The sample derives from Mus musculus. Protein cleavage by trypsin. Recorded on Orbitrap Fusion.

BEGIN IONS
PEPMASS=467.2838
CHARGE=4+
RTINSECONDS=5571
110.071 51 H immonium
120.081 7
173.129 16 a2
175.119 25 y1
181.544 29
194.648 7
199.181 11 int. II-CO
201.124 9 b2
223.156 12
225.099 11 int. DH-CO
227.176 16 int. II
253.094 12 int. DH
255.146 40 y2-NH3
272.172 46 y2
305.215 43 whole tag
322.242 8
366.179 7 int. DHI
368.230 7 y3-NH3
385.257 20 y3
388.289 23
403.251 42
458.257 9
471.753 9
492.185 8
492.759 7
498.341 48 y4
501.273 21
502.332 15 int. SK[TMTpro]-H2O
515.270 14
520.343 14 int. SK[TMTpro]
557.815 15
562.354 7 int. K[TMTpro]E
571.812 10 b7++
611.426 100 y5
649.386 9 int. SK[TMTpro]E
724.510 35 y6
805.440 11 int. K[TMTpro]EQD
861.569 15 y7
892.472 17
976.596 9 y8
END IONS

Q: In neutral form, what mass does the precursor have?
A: Subtract 1.00728 from the m/z and multiply the result by 4: 1865.106 Da.

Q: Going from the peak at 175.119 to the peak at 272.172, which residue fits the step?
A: Spacing 97.053 -> proline (P), residue mass 97.053.

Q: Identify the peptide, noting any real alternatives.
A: ISK[TMTpro]EQDHIIIIPR
Estimated confidence: 99%

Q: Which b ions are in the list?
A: b2 and b7.